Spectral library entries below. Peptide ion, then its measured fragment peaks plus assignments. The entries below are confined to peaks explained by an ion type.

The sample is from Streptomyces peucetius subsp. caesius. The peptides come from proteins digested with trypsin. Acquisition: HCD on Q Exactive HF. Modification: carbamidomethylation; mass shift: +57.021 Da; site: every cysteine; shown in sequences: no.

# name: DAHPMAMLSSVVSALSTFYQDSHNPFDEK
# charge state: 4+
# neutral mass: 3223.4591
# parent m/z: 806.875
#Ion m/z,relative abundance,label
754.301,100,b7
635.305,82,y5
1023.439,76,b10-H2O
276.156,48,y2
623.261,47,b6
258.145,44,y2-H2O
867.385,43,b8
1122.508,32,b11-H2O
858.375,32,y14 2+ iso1
993.445,32,y17 2+
749.345,29,y6
1379.588,28,y11
1043.480,28,y18 2+ iso1
857.872,27,y14 2+
324.131,27,b3
1041.454,26,b10
434.197,24,b8 2+
936.408,23,b9-H2O
1088.461,23,y9
914.414,22,y15 2+
391.184,21,y3
973.441,20,y8
1042.983,17,y18 2+
561.756,17,b11-H2O 2+
1216.522,15,y10
1199.504,15,y10-NH3
763.839,13,y12 2+
954.426,13,b9
690.298,13,y11 2+
272.161,13,int(SAL)
814.352,12,y13 2+
1527.661,12,y12 iso1
949.937,11,y16 2+
1140.517,11,b11
886.403,10,y7
512.724,10,b10-H2O 2+ iso1
1526.646,10,y12
1714.732,10,y14
552.224,10,b5
1627.708,10,y13
512.223,9,b10-H2O 2+
468.706,9,b9-H2O 2+
489.200,7,int(PFDE)
300.137,7,int(PMA)
726.307,7,a7
Estimated confidence: confident

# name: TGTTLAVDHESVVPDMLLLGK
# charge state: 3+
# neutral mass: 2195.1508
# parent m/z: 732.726
#Ion m/z,relative abundance,label
886.508,100,y8
317.220,37,y3
204.135,37,y2
159.077,35,b2
213.087,33,int(PD)
570.294,31,int(PDMLL)
344.127,29,int(PDM)
457.210,29,int(PDML)
430.303,27,y4
985.572,26,y9
343.161,26,b4-H2O
674.426,25,y6
1193.572,21,b12-H2O
443.757,21,y8 2+
185.092,21,int(PD-CO)
1112.517,17,b11
1211.585,16,b12
1094.510,16,b11-H2O
242.113,14,b3-H2O
683.383,13,int(PDMLLL)
789.453,13,y7
1171.681,11,y11
260.126,11,b3
543.385,10,y5
826.439,9,y15 2+
456.243,9,b5-H2O
1310.651,9,b13
253.094,8,int(DH)
267.109,8,int(HE)
358.214,8,int(MLL)
547.760,7,b11-H2O 2+
245.133,7,int(ML)
Estimated confidence: confident

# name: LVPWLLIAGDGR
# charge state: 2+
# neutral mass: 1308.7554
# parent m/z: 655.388
#Ion m/z,relative abundance,label
814.480,100,y8
175.119,97,y1
232.141,94,y2
701.400,82,y7
588.311,70,y6
397.223,67,int(PWL)
1097.603,56,y10
159.091,55,immonium W
475.223,54,y5
185.165,51,a2
510.307,33,int(PWLL)
1000.561,28,y9
158.092,26,y1-NH3
112.087,14,immonium R-NH3
Estimated confidence: confident

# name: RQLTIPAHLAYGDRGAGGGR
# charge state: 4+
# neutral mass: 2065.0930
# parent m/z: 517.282
#Ion m/z,relative abundance,label
575.293,100,y12 2+
780.472,72,b7
612.385,53,b5
752.478,45,a7
689.377,37,precursor 3+
727.867,32,y15 2+
584.391,31,a5
315.675,30,y7 2+
175.120,30,y1
499.301,28,b4
429.549,26,y13 3+
643.822,25,y13 2+
483.231,23,y10 2+
474.243,20,y6
459.271,20,b8 2+
223.157,18,int(HL-CO)
251.151,15,int(HL)
481.286,14,b4-H2O
785.362,12,y9-NH3
679.339,11,y14 2+
250.152,10,b4 2+
209.103,9,int(AH)
398.251,9,b3
1019.468,8,y11-NH3
346.185,7,y4
306.157,7,int(PAH)
485.576,7,y15 3+
158.093,6,y1-NH3
Estimated confidence: confident

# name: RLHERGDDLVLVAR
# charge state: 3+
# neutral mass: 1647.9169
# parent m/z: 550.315
#Ion m/z,relative abundance,label
175.119,100,y1
490.240,74,b8 2+
670.461,57,y6
544.638,48,precursor-NH3 3+
432.726,44,b7 2+
481.727,38,b8-NH3 2+
458.309,33,y4
596.318,27,b10 2+
785.492,25,y7
652.856,25,b11 2+
158.093,19,y1-NH3
702.395,15,b12 2+
424.213,15,b7-NH3 2+
957.532,14,y9
345.226,13,y3
229.132,12,y2-NH3
546.785,11,b9 2+
157.109,11,y1-H2O
536.301,10,b4
246.157,10,y2
690.373,9,y12 2+
544.311,8,precursor-H2O 3+
Estimated confidence: confident

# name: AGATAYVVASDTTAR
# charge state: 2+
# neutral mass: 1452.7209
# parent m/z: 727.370
#Ion m/z,relative abundance,label
175.119,100,y1
820.417,50,y8
1082.551,36,y10
919.484,34,y9
721.350,31,y7
136.076,24,immonium Y
283.140,19,b4-H2O
448.254,15,y4
354.177,14,b5-H2O
158.092,14,y1-NH3
650.307,13,y6
173.092,12,int(AT)
155.081,11,int(AT-H2O)
200.103,11,b3
229.130,11,y2-NH3
1153.590,11,y11
159.077,9,int(AS)
802.411,9,y8-H2O
301.151,9,b4
171.113,9,int(VA)
517.241,8,b6-H2O
246.156,8,y2
372.189,8,b5
Estimated confidence: confident